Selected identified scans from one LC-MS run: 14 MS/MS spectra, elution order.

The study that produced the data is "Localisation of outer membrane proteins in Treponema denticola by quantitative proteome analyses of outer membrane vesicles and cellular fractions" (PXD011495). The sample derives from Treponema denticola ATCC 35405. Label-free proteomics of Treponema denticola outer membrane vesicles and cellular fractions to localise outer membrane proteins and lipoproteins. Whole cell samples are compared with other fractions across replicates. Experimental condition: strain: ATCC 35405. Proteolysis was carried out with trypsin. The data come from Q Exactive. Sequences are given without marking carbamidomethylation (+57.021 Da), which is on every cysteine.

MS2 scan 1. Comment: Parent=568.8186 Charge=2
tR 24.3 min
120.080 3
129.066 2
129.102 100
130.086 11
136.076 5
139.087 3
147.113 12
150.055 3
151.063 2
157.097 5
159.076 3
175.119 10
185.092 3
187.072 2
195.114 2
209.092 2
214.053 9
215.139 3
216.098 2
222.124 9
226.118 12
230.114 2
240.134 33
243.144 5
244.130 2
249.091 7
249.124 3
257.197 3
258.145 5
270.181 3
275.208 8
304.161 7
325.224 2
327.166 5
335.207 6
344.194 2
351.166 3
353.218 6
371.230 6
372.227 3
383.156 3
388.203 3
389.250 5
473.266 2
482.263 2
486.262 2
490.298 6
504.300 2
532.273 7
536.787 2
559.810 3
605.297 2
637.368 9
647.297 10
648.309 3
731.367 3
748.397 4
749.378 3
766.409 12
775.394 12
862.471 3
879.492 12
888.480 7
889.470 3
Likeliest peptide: EKIEFTNKK, secure, 99%
Backbone bonds with an ion: 8 of 8; Source protein: Conserved domain protein (TDE_0121, Q73RG7); Residues: 5-13; Observed mass: 1135.623 Da
Assigned peaks: 120.080: F immonium, 129.102: y1-H2O, 130.086: y1-NH3, 147.113: y1, 240.134: b2-H2O, 257.197: y2-H2O, 258.145: b2, 275.208: y2, 344.194: internal-TNK, 353.218: b3-H2O, 371.230: b3, 372.227: y3-NH3, 389.250: y3, 473.266: y4-NH3, 482.263: b4-H2O, 490.298: y4, 504.300: y8++, 559.810: precursor-H2O++, 637.368: y5, 731.367: b6-NH3, 748.397: b6, 749.378: y6-NH3, 766.409: y6, 862.471: y7-NH3, 879.492: y7

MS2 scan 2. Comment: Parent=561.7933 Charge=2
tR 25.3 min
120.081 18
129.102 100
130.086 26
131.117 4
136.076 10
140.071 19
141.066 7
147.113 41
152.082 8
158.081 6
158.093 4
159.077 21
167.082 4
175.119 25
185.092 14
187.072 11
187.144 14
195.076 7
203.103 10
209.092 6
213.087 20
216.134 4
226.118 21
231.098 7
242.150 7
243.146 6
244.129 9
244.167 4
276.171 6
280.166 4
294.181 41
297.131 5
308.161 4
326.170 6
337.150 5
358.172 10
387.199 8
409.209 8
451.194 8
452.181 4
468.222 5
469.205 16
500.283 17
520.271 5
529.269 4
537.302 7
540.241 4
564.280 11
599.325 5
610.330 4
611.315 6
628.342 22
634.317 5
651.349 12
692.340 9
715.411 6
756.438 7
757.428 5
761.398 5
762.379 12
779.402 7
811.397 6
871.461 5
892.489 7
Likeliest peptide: ETLQNKDFK, secure, 99%
Backbone bonds with an ion: 7 of 8; Source protein: (R)-hydroxyglutaryl-CoA dehydratase activator (hgdC, Q73QQ6); Residues: 50-58; Observed mass: 1121.572 Da
Assigned peaks: 120.081: F immonium, 129.102: y1-H2O, 130.086: y1-NH3, 147.113: y1, 203.103: a2, 213.087: b2-H2O, 231.098: b2, 276.171: y2-H2O, 294.181: y2, 326.170: b3-H2O, 358.172: internal-NKD, 409.209: y3, 537.302: y4, 634.317: y5-NH3, 651.349: y5, 761.398: y6-H2O, 762.379: y6-NH3, 779.402: y6, 811.397: b7-H2O, 892.489: y7

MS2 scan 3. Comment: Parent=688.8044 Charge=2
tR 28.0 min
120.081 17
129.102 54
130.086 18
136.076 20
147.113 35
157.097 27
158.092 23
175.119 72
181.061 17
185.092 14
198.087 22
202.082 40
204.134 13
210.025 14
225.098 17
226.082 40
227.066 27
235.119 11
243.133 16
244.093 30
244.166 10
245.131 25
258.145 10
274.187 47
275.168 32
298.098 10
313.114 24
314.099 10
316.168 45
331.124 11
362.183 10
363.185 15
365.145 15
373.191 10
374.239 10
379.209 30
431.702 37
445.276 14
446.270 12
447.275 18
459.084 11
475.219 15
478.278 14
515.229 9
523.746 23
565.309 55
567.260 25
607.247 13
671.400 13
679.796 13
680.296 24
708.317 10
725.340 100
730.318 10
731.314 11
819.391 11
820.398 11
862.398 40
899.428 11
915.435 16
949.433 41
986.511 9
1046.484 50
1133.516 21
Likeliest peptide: QDSPSHCSVGFR, secure, 99%
Backbone bonds with an ion: 9 of 11; Source protein: DHH superfamily protein, subfamily 1 (TDE_1479, Q73MM9); Residues: 276-287; Observed mass: 1375.594 Da
Assigned peaks: 120.081: F immonium, 129.102: internal-VG-CO, 157.097: internal-VG, 158.092: y1-NH3, 175.119: y1, 185.092: internal-SP, 225.098: internal-SH, 226.082: b2-H2O, 227.066: b2-NH3, 244.093: b2, 298.098: internal-HC, 313.114: b3-H2O, 314.099: b3-NH3, 331.124: b3, 362.183: y3-NH3, 379.209: y3, 431.702: y7++, 475.219: y8++, 478.278: y4, 515.229: y9-NH3++, 523.746: y9++, 565.309: y5, 567.260: y10++, 679.796: precursor-H2O++, 680.296: precursor-NH3++, 708.317: y6-NH3, 725.340: y6, 862.398: y7, 949.433: y8, 1046.484: y9, 1133.516: y10

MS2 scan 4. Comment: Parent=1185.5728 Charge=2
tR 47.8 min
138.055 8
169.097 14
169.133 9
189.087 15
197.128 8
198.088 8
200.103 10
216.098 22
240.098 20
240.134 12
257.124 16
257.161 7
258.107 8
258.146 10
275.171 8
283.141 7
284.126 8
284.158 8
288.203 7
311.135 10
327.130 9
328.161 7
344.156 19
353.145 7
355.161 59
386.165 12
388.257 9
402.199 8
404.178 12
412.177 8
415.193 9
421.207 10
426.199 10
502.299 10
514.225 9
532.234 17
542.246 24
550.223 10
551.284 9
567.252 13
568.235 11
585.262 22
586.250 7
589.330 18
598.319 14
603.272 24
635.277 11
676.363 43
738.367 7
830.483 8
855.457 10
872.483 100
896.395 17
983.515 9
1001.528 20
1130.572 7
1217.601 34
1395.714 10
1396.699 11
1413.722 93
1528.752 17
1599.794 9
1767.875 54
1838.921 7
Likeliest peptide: TSSQQAPAADPVSEEPVSSNLQK, secure, 99%
Backbone bonds with an ion: 16 of 22; Source protein: Cell division protein ZapB (TDE_2153, Q73KR4); Residues: 113-135; Observed mass: 2369.131 Da
Assigned peaks: 169.097: internal-AP, 169.133: internal-PV-CO, 189.087: b2, 197.128: internal-PV, 198.088: internal-SQ-H2O, 200.103: internal-QA, 216.098: internal-SQ, 240.134: internal-APA, 257.124: internal-QQ, 257.161: y2-H2O, 258.107: b3-H2O, 258.146: y2-NH3, 275.171: y2, 284.126: internal-ADP, 284.158: internal-PVS, 328.161: internal-QQA, 344.156: internal-SQQ, 355.161: internal-PAAD, 386.165: b4-H2O, 388.257: y3, 402.199: internal-SSNL, 404.178: b4, 415.193: internal-SQQA, 502.299: y4, 514.225: b5-H2O, 532.234: b5, 542.246: internal-PVSEE, 551.284: internal-PAADPV, 585.262: b6-H2O, 586.250: b6-NH3, 589.330: y5, 598.319: internal-PVSSNL, 603.272: b6, 676.363: y6, 855.457: y8-NH3, 872.483: y8, 983.515: y9-H2O, 1001.528: y9, 1130.572: y10, 1217.601: y11, 1395.714: y13-H2O, 1396.699: y13-NH3, 1413.722: y13, 1528.752: y14, 1599.794: y15, 1767.875: y17, 1838.921: y18

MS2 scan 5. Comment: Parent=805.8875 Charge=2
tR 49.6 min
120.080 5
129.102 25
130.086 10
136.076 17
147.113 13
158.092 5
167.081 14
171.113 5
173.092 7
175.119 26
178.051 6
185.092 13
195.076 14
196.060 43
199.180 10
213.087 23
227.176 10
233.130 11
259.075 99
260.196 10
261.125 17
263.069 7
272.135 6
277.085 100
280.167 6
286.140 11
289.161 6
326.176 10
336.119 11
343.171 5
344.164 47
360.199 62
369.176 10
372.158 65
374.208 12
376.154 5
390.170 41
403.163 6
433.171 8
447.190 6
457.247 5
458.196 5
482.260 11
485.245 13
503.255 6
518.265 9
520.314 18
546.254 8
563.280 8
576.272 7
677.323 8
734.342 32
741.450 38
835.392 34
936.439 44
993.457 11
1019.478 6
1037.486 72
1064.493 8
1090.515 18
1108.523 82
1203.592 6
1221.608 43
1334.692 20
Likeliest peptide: EM[Oxidation]ILATTTGTTDANR, secure, 99%
Backbone bonds with an ion: 12 of 14; Source protein: Glycine reductase complex protein GrdD (grdD, Q73R52); Residues: 122-136; Observed mass: 1609.760 Da
Assigned peaks: 158.092: y1-NH3, 173.092: internal-AT, 175.119: y1, 199.180: internal-IL-CO, 213.087: b2-CH4SO, 227.176: internal-IL, 233.130: internal-M[Oxidation]I-CO, 259.075: b2-H2O, 261.125: internal-M[Oxidation]I, 272.135: y2-NH3, 277.085: b2, 289.161: y2, 343.171: y3-NH3, 360.199: y3, 372.158: b3-H2O, 374.208: internal-M[Oxidation]IL, 390.170: b3, 458.196: y4-NH3, 485.245: b4-H2O, 503.255: b4, 546.254: y11-NH3++, 576.272: y5, 677.323: y6, 734.342: y7, 835.392: y8, 936.439: y9, 1019.478: y10-H2O, 1037.486: y10, 1090.515: y11-H2O, 1108.523: y11, 1203.592: y12-H2O, 1221.608: y12, 1334.692: y13

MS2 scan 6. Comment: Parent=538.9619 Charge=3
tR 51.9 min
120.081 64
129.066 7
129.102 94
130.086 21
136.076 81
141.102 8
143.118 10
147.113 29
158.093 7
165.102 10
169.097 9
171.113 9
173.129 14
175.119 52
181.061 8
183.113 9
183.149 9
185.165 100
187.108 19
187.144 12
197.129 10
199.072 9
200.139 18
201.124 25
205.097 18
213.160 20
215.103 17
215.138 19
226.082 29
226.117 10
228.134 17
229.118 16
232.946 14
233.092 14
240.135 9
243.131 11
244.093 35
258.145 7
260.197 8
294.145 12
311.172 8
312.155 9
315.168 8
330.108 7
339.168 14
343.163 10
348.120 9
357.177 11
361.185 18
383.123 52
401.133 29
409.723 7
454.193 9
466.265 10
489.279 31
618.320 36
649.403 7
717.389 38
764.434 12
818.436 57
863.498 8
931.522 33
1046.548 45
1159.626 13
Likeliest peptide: VIENLDLTVEKGER, secure, 99%
Backbone bonds with an ion: 10 of 13; Source protein: ABC transporter, ATP-binding protein (TDE_1403, Q73MV4); Residues: 357-370; Observed mass: 1613.864 Da
Assigned peaks: 158.093: y1-NH3, 175.119: y1, 185.165: a2, 213.160: b2, 315.168: internal-EKG, 339.168: internal-IEN-H2O, 343.163: internal-NLD, 357.177: internal-IEN, 361.185: y3, 409.723: y7++, 466.265: y8++, 489.279: y4, 618.320: y5, 717.389: y6, 818.436: y7, 931.522: y8, 1046.548: y9, 1159.626: y10

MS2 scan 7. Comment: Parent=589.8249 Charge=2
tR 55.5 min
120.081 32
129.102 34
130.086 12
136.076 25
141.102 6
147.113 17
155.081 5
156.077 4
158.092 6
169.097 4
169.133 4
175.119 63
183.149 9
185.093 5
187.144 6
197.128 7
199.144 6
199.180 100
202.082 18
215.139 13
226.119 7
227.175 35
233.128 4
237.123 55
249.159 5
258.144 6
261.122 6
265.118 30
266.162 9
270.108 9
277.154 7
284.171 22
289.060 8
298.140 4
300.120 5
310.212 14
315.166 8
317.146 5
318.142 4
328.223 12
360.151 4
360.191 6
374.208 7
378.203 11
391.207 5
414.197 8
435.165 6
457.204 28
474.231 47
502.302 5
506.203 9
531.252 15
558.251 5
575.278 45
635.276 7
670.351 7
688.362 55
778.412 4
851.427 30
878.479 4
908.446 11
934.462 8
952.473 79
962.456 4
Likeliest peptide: LITYLTPSDR, secure, 99%
Backbone bonds with an ion: 6 of 9; Source protein: Motility protein A (motA, F7IWN1); Residues: 240-249; Observed mass: 1177.635 Da
Assigned peaks: 136.076: Y immonium, 158.092: y1-NH3, 175.119: y1, 185.093: internal-PS, 187.144: internal-IT-CO, 197.128: internal-IT-H2O, 199.180: a2, 215.139: internal-IT, 227.175: b2, 237.123: internal-TY-CO, 249.159: internal-YL-CO, 265.118: internal-TY, 277.154: internal-YL, 300.120: internal-PSD, 310.212: b3-H2O, 328.223: b3, 360.151: y3-NH3, 360.191: internal-ITY-H2O, 378.203: internal-ITY, 457.204: y4-NH3, 474.231: y4, 558.251: y5-NH3, 575.278: y5, 670.351: y6-H2O, 688.362: y6, 851.427: y7, 934.462: y8-H2O, 952.473: y8

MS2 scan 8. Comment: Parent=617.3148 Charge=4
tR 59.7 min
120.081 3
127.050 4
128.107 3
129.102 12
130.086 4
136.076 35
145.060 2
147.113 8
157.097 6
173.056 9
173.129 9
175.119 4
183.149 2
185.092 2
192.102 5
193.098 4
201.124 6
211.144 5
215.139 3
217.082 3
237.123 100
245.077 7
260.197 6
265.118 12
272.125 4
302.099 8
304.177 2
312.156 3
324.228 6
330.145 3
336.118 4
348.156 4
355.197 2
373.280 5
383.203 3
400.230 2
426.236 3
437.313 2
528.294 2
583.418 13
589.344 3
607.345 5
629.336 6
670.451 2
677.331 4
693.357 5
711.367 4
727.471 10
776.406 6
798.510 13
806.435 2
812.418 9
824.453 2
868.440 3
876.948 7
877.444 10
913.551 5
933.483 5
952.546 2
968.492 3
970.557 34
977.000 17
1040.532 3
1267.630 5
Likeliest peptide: VGDEISIESLRPEQHFTQGPAR, secure, 99%
Backbone bonds with an ion: 12 of 21; Source protein: DNA topoisomerase 1 (topA, Q73NE5); Residues: 453-474; Observed mass: 2465.230 Da
Assigned peaks: 120.081: F immonium, 129.102: a2, 157.097: b2, 175.119: y1, 272.125: b3, 302.099: internal-GDE, 383.203: y4-NH3, 400.230: y4, 528.294: y5, 629.336: y6, 776.406: y7, 812.418: y14++, 868.440: y15-NH3++, 876.948: y15++, 877.444: y15++ 13C, 933.483: y16++, 968.492: y17-NH3++, 977.000: y17++, 1267.630: y11
Another precursor seems to contribute: TYGDAGSPLLLK [z=2] - 147.113: y1, 260.197: y2, 265.118: b2, 373.280: y3, 583.418: y5, 670.451: y6, 727.471: y7, 798.510: y8, 970.557: y10

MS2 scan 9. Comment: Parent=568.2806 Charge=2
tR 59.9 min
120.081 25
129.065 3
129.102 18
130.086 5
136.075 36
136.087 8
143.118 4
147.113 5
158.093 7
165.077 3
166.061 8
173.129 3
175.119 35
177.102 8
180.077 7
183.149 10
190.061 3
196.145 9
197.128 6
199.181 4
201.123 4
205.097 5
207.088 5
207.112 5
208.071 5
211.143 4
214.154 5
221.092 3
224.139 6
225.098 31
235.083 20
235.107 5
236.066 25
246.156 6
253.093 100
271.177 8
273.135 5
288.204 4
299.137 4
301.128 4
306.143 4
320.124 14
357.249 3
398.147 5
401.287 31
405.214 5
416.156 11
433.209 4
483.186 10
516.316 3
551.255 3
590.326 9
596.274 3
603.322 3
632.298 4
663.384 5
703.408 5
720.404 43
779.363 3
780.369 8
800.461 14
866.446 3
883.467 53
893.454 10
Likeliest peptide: DHYGFDIIR, secure, 99%
Backbone bonds with an ion: 7 of 8; Source protein: Diguanylate cyclase A (dgcA, Q73RG3); Residues: 90-98; Observed mass: 1134.547 Da
Assigned peaks: 120.081: F immonium, 136.075: Y immonium, 158.093: y1-NH3, 175.119: y1, 177.102: internal-GF-CO, 205.097: internal-GF, 221.092: internal-YG, 225.098: a2, 235.083: b2-H2O, 253.093: b2, 271.177: y2-NH3, 273.135: internal-HY-CO, 288.204: y2, 301.128: internal-HY, 320.124: internal-GFD, 398.147: b3-H2O, 401.287: y3, 416.156: b3, 433.209: internal-GFDI, 483.186: internal-YGFD, 516.316: y4, 663.384: y5, 720.404: y6, 866.446: y7-NH3, 883.467: y7

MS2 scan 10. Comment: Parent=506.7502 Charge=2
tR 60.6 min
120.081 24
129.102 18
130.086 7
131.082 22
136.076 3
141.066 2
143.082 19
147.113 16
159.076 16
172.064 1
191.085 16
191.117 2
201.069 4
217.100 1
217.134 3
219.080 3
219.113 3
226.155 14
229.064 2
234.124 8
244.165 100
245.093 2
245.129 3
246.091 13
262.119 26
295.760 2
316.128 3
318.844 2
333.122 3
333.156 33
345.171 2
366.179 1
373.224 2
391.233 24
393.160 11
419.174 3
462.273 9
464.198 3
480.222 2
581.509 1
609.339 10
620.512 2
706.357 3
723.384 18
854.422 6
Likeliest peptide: ASMNFAFPK, secure, 99%
Backbone bonds with an ion: 7 of 8; Source protein: Lipoprotein (TDE_2188, Q73KM9); Residues: 398-406; Observed mass: 1011.486 Da
Assigned peaks: 120.081: F immonium, 129.102: y1-H2O, 130.086: y1-NH3, 131.082: a2, 141.066: b2-H2O, 147.113: y1, 159.076: b2, 191.085: internal-SM-CO, 191.117: internal-FA-CO, 201.069: internal-SM-H2O, 217.134: internal-FP-CO, 219.080: internal-SM, 219.113: internal-FA, 226.155: y2-H2O, 244.165: y2, 245.129: internal-FP, 246.091: internal-MN, 262.119: a3, 333.122: internal-SMN, 333.156: internal-NFA, 366.179: internal-FAF, 373.224: y3-H2O, 391.233: y3, 393.160: internal-MNF, 462.273: y4, 464.198: internal-MNFA, 480.222: internal-NFAF, 609.339: y5, 706.357: y6-NH3, 723.384: y6, 854.422: y7

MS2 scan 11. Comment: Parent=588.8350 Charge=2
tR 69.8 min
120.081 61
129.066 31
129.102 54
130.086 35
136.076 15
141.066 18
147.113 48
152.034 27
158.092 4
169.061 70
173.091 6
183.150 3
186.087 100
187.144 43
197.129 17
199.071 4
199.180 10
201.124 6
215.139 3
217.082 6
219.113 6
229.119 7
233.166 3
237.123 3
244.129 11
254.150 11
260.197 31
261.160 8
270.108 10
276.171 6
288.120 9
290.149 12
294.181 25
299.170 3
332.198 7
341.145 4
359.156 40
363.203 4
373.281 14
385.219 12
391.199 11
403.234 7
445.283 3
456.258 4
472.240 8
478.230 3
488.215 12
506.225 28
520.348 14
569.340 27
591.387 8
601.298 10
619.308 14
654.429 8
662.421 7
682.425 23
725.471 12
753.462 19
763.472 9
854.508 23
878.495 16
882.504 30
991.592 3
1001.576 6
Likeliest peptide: GQIDTAAFILK, secure, 99%
Backbone bonds with an ion: 9 of 10; Source protein: Histidine ammonia-lyase (hutH, Q73Q56); Residues: 251-261; Observed mass: 1175.655 Da
Assigned peaks: 120.081: F immonium, 129.102: y1-H2O, 130.086: y1-NH3, 147.113: y1, 158.092: a2, 169.061: b2-NH3, 186.087: b2, 244.129: internal-TAA, 260.197: y2, 270.108: internal-DTA-H2O, 288.120: internal-DTA, 290.149: internal-AAF, 299.170: b3, 332.198: internal-AFI, 359.156: internal-DTAA, 373.281: y3, 391.199: internal-TAAF, 403.234: internal-AAFI, 445.283: internal-AFIL, 520.348: y4, 591.387: y5, 662.421: y6, 763.472: y7, 878.495: y8

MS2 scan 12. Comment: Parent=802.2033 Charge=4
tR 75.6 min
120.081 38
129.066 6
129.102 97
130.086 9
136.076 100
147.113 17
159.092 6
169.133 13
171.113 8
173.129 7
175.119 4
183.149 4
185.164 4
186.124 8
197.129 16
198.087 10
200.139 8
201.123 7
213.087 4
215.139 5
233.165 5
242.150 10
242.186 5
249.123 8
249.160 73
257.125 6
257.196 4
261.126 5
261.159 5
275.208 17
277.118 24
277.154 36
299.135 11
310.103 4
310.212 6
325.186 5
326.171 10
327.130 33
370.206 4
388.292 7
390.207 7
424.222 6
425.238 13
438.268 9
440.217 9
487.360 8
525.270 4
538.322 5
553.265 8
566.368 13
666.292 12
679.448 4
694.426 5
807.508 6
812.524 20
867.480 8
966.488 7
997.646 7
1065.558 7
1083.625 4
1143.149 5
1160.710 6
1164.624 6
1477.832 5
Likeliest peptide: YLFEIGAKPVLGAIGAQSTEYGKPIDVIKK, probable, 90%
Backbone bonds with an ion: 12 of 29; Source protein: Ferritin (TDE_0449, Q73QJ4); Residues: 59-88; Observed mass: 3204.784 Da
Assigned peaks: 120.081: F immonium, 129.066: internal-GA, 129.102: y1-H2O, 130.086: y1-NH3, 136.076: Y immonium, 147.113: y1, 169.133: internal-PV-CO, 171.113: internal-IG, 186.124: internal-GK, 197.129: internal-PV, 200.139: internal-AK, 233.165: internal-LF-CO, 242.150: internal-IGA, 242.186: internal-IK, 249.123: internal-FE-CO, 249.160: a2, 257.125: internal-GAQ, 257.196: y2-H2O, 261.159: internal-LF, 275.208: y2, 277.118: internal-FE, 277.154: b2, 310.212: internal-PVL, 326.171: internal-PID, 370.206: internal-IGAQ, 388.292: y3, 424.222: b3, 425.238: internal-PIDV, 438.268: internal-PVLGA, 487.360: y4, 525.270: a4, 538.322: internal-PIDVI, 553.265: b4, 812.524: y7, 867.480: y16++, 997.646: y9, 1160.710: y10, 1477.832: y13

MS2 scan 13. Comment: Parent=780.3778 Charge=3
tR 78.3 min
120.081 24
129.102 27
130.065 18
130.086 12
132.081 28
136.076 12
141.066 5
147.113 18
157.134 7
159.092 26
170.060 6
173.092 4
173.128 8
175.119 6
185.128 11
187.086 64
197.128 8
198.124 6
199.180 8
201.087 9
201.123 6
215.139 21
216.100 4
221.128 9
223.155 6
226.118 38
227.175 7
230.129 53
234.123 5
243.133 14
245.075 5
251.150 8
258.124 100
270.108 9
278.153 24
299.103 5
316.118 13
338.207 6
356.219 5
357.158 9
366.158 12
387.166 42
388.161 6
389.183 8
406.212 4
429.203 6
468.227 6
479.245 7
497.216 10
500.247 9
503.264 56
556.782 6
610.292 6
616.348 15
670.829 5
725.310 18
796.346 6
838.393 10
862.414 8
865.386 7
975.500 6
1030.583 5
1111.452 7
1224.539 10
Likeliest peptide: AWEILAEDAPMHIMDIPQMK, secure, 99%
Backbone bonds with an ion: 12 of 19; Source protein: (R)-2-hydroxyglutaryl-CoA dehydratase, beta subunit, putative (TDE_0389, Q73QQ4); Residues: 138-157; Observed mass: 2338.112 Da
Assigned peaks: 129.102: y1-H2O, 130.086: y1-NH3, 147.113: y1, 157.134: internal-LA-CO, 159.092: W immonium, 173.092: internal-AE-CO, 185.128: internal-LA, 198.124: internal-PQ-CO, 199.180: internal-IL-CO, 201.087: internal-AE, 215.139: internal-EI-CO, 223.155: internal-HI-CO, 226.118: internal-PQ, 227.175: internal-IL, 230.129: a2, 243.133: internal-EI, 245.075: internal-ED, 251.150: internal-HI, 258.124: b2, 278.153: y2, 338.207: internal-EIL-H2O, 356.219: internal-EIL, 357.158: internal-PQM, 366.158: internal-PMH, 387.166: b3, 389.183: y3-NH3, 406.212: y3, 479.245: y8-H2O++, 497.216: internal-HIMD, 500.247: b4, 503.264: y4, 556.782: y9++, 616.348: y5, 670.829: y11++, 725.310: internal-PMHIMD, 862.414: y7, 975.500: y8

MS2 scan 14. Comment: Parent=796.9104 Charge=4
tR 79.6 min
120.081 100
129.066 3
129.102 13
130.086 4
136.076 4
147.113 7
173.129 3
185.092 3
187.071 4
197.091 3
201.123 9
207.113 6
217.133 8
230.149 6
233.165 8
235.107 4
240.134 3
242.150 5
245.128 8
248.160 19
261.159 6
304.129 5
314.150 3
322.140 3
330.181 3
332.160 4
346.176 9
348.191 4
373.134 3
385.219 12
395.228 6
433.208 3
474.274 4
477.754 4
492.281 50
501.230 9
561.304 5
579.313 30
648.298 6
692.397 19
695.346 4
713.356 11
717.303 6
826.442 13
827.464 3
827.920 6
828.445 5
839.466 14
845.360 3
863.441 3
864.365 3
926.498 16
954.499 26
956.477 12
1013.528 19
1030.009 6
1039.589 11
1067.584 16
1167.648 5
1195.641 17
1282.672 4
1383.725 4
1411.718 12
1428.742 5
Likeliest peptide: DIRPSGSLQIQSEKDAGEFLSSFLSPFTK, secure, 99%
Backbone bonds with an ion: 21 of 28; Source protein: Chemotaxis protein CheW (cheW-1, F7IUZ1); Residues: 235-263; Observed mass: 3183.612 Da
Assigned peaks: 120.081: F immonium, 129.066: internal-AG, 129.102: y1-H2O, 130.086: y1-NH3, 147.113: y1, 185.092: internal-PS, 187.071: internal-DA, 201.123: a2, 207.113: internal-SF-CO, 217.133: internal-PF-CO, 230.149: y2-H2O, 233.165: internal-FL-CO, 235.107: internal-SF, 242.150: internal-LQ, 245.128: internal-PF, 248.160: y2, 261.159: internal-FL, 304.129: internal-SSF-H2O, 314.150: internal-SPF-H2O, 322.140: internal-SSF, 330.181: internal-FLS-H2O, 332.160: internal-SPF, 346.176: internal-PFT, 348.191: internal-FLS, 373.134: internal-DAGE, 385.219: b3, 395.228: y3, 433.208: internal-SPFT, 474.274: y4-H2O, 477.754: b9++, 492.281: y4, 561.304: y5-H2O, 579.313: y5, 692.397: y6, 695.346: b7-H2O, 713.356: b7, 826.442: b8, 827.920: b15++, 839.466: y7, 863.441: b16++, 926.498: y8, 954.499: b9, 956.477: b18++, 1013.528: y9, 1030.009: b19++, 1039.589: a10, 1067.584: b10, 1167.648: a11, 1195.641: b11, 1282.672: b12, 1383.725: a13, 1411.718: b13